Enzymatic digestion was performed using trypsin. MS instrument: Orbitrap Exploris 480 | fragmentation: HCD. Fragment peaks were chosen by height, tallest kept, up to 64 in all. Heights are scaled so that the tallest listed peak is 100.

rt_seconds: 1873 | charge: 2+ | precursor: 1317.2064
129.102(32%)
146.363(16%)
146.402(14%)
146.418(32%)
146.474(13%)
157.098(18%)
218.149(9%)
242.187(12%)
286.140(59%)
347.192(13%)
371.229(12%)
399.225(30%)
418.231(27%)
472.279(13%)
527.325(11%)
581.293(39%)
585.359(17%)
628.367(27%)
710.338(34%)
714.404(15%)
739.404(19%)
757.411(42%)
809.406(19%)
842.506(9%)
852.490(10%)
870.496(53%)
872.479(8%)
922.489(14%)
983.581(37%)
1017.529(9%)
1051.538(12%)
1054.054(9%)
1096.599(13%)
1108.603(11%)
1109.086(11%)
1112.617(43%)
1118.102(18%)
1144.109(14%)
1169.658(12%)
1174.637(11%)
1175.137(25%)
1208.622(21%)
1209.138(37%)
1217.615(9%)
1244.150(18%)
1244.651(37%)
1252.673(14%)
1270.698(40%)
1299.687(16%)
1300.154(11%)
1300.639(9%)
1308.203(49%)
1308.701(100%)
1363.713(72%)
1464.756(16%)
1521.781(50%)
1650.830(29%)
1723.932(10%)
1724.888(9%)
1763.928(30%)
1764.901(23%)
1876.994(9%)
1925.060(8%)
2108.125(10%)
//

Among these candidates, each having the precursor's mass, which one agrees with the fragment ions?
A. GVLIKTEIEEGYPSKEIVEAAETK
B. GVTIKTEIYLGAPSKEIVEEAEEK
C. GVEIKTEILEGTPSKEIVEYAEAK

C, i.e. GVEIKTEILEGTPSKEIVEYAEAK. b and y ions matched in the spectrum: 8 for A, 5 for B and 31 for C.

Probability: 99%
Peaks accounted for:
  129.102 a2
  157.098 b2
  218.149 y2
  242.187 internal IK
  286.140 b3
  347.192 y3
  371.229 a4
  399.225 b4
  418.231 y4
  472.279 internal EIKT
  527.325 b5
  581.293 y5
  628.367 b6
  710.338 y6
  739.404 b7-H2O
  757.411 b7
  809.406 y7
  842.506 a8
  852.490 b8-H2O
  870.496 b8
  922.489 y8
  983.581 b9
  1051.538 y9
  1054.054 y19^2+
  1108.603 b20^2+
  1109.086 y20-H2O^2+
  1112.617 b10
  1118.102 y20^2+
  1144.109 b21^2+
  1174.637 y21^2+
  1175.137 y21^2+ isotope
  1208.622 b22^2+
  1244.150 b23^2+
  1244.651 b23^2+ isotope
  1252.673 b12-H2O
  1270.698 b12
  1308.203 precursor-H2O^2+
  1308.701 precursor-NH3^2+
  1363.713 y12
  1464.756 y13
  1521.781 y14
  1650.830 y15
  1763.928 y16
  1876.994 y17